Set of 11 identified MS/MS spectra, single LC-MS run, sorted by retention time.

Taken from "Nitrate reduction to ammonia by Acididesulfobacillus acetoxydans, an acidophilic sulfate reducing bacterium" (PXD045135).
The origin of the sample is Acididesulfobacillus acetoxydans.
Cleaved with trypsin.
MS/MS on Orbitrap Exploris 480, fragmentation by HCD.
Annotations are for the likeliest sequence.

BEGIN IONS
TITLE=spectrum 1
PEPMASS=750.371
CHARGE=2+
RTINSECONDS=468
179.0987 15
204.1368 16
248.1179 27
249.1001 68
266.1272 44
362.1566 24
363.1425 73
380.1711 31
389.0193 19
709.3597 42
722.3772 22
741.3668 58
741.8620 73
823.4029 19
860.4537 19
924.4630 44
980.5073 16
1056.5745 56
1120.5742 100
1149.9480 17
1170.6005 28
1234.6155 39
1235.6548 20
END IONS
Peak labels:
204.1368,y2 +GK
823.4029,y9
924.4630,y10 +T
1120.5742,y12 +PV
1234.6155,y13 +N
266.1272,b2 +QH
380.1711,b3 +N
860.4537,y10-CH4SO
1056.5745,y12-CH4SO
248.1179,b2-H2O
249.1001,b2-NH3
362.1566,b3-H2O
363.1425,b3-NH3
741.3668,precursor-H2O++
741.8620,precursor-NH3++
Interpretation: QHNPVTGSGGM[Oxidation]LTGK (highly likely)

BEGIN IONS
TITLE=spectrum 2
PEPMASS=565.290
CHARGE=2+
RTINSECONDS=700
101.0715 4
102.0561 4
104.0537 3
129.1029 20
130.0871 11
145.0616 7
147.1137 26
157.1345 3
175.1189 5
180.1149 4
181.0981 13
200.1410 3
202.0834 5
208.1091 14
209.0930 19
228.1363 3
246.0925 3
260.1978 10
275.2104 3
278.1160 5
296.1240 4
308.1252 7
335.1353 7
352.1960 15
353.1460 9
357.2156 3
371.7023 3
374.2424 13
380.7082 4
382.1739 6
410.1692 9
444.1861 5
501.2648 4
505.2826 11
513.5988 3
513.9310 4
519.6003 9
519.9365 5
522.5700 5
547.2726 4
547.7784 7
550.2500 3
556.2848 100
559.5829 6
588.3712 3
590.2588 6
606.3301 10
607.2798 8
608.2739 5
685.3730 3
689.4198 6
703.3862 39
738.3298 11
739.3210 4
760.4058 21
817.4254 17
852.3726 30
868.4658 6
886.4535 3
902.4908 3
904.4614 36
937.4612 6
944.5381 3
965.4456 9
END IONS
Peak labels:
147.1137,y1 +K
260.1978,y2 +I
374.2424,y3 +N
505.2826,y4 +M
606.3301,y5 +T
703.3862,y6 +P
352.1960,y6++
760.4058,y7 +G
380.7082,y7++
817.4254,y8 +G
904.4614,y9 +S
501.2648,y10++ +P
129.1029,y1-H2O
130.0871,y1-NH3
357.2156,y3-NH3
685.3730,y6-H2O
371.7023,y7-H2O++
886.4535,y9-H2O
208.1091,b2-H2O
209.0930,b2-NH3
296.1240,b3-NH3
353.1460,b4-NH3
410.1692,b5-NH3
607.2798,b7-H2O
608.2739,b7-NH3
738.3298,b8-H2O
852.3726,b9-H2O
101.0715,a1
556.2848,precursor-H2O++
145.0616,int. SG
200.1410,int. NI-CO
202.0834,int. SGG
228.1363,int. NI
246.0925,int. MN
104.0537,immonium M
Interpretation: QPSGGPTMNIK (almost certain)

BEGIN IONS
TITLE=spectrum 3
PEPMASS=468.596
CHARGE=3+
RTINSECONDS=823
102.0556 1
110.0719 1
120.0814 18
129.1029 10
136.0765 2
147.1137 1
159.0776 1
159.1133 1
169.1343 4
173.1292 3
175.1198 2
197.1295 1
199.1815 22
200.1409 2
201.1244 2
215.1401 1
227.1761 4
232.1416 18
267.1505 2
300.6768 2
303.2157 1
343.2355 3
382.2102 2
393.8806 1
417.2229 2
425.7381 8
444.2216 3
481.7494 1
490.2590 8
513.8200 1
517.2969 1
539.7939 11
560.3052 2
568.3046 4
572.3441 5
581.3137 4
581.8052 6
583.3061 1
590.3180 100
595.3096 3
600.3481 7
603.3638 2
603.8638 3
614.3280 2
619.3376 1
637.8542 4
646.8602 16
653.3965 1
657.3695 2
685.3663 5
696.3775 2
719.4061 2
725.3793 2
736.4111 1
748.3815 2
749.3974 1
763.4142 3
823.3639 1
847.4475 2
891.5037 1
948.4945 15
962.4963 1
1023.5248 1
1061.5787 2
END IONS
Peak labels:
147.1137,y1 +K
343.2355,y3 +PV
572.3441,y6 +GTA
719.4061,y7 +F
614.3280,b6
685.3663,b7 +A
129.1029,y1-H2O
657.3695,a7
102.0556,immonium E
120.0814,immonium F
Interpretation: ALRGESAFGTAPVK (highly likely)
Probably co-isolated: FFKSAEEAAKYPAEKR (4+), giving y1 175.1198, y2 303.2157, b5 581.3137, y5 600.3481, y6 763.4142, y7 891.5037

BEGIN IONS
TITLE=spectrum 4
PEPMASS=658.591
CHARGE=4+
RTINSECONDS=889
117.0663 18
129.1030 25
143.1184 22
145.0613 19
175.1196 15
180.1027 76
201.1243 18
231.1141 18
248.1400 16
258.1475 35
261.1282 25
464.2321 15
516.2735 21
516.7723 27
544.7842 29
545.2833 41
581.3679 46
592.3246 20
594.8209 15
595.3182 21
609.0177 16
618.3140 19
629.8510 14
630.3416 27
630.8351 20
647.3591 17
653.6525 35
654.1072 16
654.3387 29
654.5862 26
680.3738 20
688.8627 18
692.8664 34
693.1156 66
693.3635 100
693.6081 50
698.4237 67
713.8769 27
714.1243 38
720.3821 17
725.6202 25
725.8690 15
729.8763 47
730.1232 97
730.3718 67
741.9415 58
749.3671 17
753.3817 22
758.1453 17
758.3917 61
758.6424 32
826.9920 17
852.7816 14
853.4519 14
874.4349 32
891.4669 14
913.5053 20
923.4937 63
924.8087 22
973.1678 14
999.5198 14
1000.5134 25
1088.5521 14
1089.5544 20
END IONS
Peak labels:
581.3679,y11++
698.4237,y13++ +PH
741.9415,y14++ +S
826.9920,y16++ +GL
609.0177,y18+++ +GD
647.3591,y19+++ +D
129.1030,y1-H2O
248.1400,a2
654.3387,precursor-NH3++++
654.5862,precursor-NH3++++ 13C
Interpretation: QFEESADGDGLSPHPGAARPVLRPK (highly likely)

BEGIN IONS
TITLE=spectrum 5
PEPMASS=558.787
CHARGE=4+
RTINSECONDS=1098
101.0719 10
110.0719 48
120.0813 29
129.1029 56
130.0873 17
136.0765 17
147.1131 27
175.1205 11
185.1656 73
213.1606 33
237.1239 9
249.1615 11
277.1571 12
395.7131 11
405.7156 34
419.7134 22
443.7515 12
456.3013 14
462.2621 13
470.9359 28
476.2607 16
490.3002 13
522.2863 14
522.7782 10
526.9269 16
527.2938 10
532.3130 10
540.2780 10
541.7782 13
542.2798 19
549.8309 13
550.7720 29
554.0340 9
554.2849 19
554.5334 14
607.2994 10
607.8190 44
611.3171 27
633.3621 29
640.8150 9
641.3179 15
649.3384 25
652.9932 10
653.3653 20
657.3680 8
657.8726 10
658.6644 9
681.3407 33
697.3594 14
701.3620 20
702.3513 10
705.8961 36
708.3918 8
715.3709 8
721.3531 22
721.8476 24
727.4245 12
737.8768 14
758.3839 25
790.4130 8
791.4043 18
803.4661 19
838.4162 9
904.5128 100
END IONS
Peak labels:
175.1205,y1 +R
456.3013,y4 +LAP
727.4245,y6 +RD
522.2863,y10++
607.8190,y12++ +GN
681.3407,y13++ +M[Oxidation]
737.8768,y14++ +L
540.2780,b5
611.3171,b6 +A
758.3839,b7 +F
277.1571,y5-H2O++
649.3384,y13-CH4SO++
838.4162,y16-NH3++
554.2849,precursor-H2O++++
554.5334,precursor-NH3++++
101.0719,immonium Q
120.0813,immonium F
Interpretation: KGEPQAFLM[Oxidation]GNSATGRDLAPR (highly likely); else SGIGRETHLMMLDHYSQKK selected as M+1 (less likely)
Probably co-isolated: LVTGLTASGVAK (2+), giving y1 147.1131, b2 213.1606, y6 532.3130, y7 633.3621, y9 803.4661, y10 904.5128

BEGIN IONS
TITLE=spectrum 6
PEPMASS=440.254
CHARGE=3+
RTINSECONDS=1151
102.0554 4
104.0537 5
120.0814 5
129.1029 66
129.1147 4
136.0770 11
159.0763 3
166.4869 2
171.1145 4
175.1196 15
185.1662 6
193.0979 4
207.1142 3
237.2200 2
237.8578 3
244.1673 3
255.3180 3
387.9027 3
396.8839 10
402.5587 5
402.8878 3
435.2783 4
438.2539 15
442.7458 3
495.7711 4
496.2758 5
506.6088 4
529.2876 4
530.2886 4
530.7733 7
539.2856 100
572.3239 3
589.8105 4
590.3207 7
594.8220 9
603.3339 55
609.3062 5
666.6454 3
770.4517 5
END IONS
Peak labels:
175.1196,y1 +R
435.2783,y3 +FL
572.3239,y4 +H
438.2539,y6++ +RF
495.7711,y7++ +D
539.2856,y8++ +S
603.3339,y9++ +K
402.5587,y9+++
442.7458,b7++
530.2886,y8-H2O++
530.7733,y8-NH3++
594.8220,y9-NH3++
120.0814,immonium F
129.1147,immonium R
Interpretation: LKSDRFHFLR (almost certain)

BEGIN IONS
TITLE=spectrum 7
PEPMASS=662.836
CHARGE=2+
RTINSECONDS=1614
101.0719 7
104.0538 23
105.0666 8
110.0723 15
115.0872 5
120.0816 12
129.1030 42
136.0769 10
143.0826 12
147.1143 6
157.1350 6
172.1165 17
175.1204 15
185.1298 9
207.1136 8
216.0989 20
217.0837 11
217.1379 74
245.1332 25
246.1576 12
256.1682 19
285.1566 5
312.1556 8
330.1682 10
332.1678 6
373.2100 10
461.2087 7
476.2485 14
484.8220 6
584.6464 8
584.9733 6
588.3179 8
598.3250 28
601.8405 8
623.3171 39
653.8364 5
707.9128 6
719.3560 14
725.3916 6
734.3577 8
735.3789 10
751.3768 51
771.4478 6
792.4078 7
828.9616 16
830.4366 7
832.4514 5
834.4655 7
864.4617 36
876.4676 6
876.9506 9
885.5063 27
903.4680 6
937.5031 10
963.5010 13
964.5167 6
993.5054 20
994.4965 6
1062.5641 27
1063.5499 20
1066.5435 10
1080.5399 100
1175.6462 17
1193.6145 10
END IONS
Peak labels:
175.1204,y1 +R
246.1576,y2 +A
476.2485,y4 +TE
623.3171,y5 +F
751.3768,y6 +Q
864.4617,y7 +L
993.5054,y8 +E
1080.5399,y9 +S
1193.6145,y10 +L
245.1332,b2 +ML
332.1678,b3 +S
461.2087,b4 +E
734.3577,y6-NH3
217.1379,a2
653.8364,precursor-H2O++
217.0837,int. SE
312.1556,int. LSE-H2O
330.1682,int. LSE
101.0719,immonium Q
104.0538,immonium M
120.0816,immonium F
Interpretation: MLSELQFTEAR (almost certain)

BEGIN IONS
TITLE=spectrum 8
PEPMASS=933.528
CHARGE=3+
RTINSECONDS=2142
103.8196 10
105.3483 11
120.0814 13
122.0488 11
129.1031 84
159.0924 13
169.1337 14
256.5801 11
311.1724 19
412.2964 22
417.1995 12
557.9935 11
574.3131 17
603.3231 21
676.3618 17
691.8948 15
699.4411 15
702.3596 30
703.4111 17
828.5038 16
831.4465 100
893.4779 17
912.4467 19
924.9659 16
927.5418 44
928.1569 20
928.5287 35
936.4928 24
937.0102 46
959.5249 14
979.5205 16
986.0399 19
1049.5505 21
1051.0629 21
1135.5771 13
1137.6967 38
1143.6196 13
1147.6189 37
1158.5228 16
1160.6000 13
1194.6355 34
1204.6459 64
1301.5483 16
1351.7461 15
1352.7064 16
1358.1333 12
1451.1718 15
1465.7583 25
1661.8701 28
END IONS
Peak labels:
703.4111,y6
979.5205,y8 +FE
1147.6189,y10 +PA
574.3131,y10++
1204.6459,y11 +G
676.3618,y12++ +F
1465.7583,y13 +N
1661.8701,y15 +PV
831.4465,y15++
936.4928,y17++ +PI
986.0399,y18++ +V
1143.6196,y21++ +SVE
412.2964,b4
699.4411,b7 +TSV
828.5038,b8 +E
927.5418,b9 +V
1137.6967,b11 +PI
129.1031,y1-H2O
311.1724,int. PVN
417.1995,int. TSVE
120.0814,immonium F
Interpretation: GIKLTSVEVPIPVNFGPAFEGETIRK (highly likely)

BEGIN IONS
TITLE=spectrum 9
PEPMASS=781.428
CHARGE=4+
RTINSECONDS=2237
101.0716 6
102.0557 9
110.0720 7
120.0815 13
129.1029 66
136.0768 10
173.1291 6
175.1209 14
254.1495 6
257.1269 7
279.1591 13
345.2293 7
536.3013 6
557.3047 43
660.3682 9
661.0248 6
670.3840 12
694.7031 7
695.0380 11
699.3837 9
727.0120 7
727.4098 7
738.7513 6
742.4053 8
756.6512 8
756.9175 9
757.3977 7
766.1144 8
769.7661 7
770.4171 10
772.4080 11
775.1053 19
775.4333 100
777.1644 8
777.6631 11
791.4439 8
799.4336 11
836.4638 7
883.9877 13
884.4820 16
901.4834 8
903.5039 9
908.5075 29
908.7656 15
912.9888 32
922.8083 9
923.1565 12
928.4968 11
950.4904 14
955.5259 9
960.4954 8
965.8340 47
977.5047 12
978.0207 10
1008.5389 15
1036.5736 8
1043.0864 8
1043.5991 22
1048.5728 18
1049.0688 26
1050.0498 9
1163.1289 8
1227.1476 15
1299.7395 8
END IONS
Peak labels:
175.1209,y1 +R
345.2293,y3 +GL
557.3047,y5 +PD
279.1591,y5++
670.3840,y6 +L
799.4336,y7 +E
928.4968,y8 +E
883.9877,y17++
922.8083,y26+++
965.8340,y27+++ +E
1008.5389,y28+++ +K
756.6512,y28++++
536.3013,b9++
955.5259,b18++
661.0248,b19+++ +A
1048.5728,b20++ +D
699.3837,b20+++
775.4333,b22+++ +VE
1227.1476,b23++ +E
777.1644,precursor-NH3++++
101.0716,immonium Q
102.0557,immonium E
884.4820,y17++ 13C
1049.0688,b20++ 13C
Interpretation: VKETDRIQTVADGLRGLGADVEELPDGLR (highly likely)

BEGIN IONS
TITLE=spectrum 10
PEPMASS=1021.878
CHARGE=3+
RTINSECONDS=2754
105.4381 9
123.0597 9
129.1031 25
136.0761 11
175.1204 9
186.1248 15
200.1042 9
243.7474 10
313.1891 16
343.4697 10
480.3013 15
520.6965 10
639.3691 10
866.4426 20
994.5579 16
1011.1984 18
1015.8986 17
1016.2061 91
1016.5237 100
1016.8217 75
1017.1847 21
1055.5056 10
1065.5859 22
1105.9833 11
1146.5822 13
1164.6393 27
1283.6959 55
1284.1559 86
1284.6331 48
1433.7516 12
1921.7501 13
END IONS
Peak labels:
175.1204,y1 +R
866.4426,y7
1065.5859,y9 +AK
1164.6393,y10 +V
639.3691,y11++ +I
200.1042,b2 +QA
313.1891,b3 +L
480.3013,b5-H2O
1016.2061,precursor-NH3+++
136.0761,immonium Y
Interpretation: QALGKPDVESLDLYEQIVAKTNEIFSR (highly likely)

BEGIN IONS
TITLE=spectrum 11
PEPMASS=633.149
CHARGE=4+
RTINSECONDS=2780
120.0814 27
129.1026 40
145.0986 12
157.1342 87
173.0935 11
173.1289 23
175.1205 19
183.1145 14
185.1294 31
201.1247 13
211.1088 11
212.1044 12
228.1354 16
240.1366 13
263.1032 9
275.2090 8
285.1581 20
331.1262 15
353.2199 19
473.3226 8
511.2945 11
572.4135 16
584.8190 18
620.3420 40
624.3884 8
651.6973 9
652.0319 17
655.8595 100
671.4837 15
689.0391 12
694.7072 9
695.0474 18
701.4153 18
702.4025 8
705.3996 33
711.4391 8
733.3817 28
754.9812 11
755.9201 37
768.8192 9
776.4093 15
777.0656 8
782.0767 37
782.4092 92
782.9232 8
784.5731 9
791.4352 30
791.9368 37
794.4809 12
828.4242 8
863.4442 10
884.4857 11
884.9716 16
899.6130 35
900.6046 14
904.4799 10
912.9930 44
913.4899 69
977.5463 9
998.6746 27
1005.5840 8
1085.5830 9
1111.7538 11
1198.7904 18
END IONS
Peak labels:
275.2090,y2 +KK
572.4135,y5 +AIL
671.4837,y6 +V
784.5731,y7 +L
899.6130,y8 +D
998.6746,y9 +V
1111.7538,y10 +L
1198.7904,y11 +S
754.9812,y14++ +PNV
711.4391,y20+++
228.1354,b2 +LN
285.1581,b3 +G
129.1026,y1-H2O
211.1088,b2-NH3
701.4153,b14-NH3++
Interpretation: LNGLAVRVPTPNVSLVDLVAILKK (highly likely)